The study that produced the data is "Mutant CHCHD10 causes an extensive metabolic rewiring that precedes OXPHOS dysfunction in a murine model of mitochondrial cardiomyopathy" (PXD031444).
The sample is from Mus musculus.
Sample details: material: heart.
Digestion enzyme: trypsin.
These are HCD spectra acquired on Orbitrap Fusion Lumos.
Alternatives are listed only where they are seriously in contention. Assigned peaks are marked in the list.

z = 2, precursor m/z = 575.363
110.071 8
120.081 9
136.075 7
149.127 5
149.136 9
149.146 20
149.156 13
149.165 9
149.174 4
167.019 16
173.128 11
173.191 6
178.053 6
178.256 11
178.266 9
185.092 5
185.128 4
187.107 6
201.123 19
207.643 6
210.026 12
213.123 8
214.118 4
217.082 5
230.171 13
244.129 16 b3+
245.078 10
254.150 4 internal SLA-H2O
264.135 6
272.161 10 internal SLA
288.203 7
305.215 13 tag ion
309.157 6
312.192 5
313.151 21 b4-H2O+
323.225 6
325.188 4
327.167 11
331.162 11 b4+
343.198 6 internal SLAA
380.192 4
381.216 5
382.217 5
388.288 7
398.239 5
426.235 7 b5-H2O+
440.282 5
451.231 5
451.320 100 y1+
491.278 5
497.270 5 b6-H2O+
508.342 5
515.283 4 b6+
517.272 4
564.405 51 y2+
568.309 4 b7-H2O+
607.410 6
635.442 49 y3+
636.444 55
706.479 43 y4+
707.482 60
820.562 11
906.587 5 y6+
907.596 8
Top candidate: SGVSLAALK[+304.2071] (prob. 0.99)
Mods: a TMTpro tag on K9 | Monoisotopic mass: 1148.7090 Da | Intensity explained: 43% | Cleavages seen: 6 of 8 | Observed mass: 1148.711 Da | Order taken from the database: S1-V3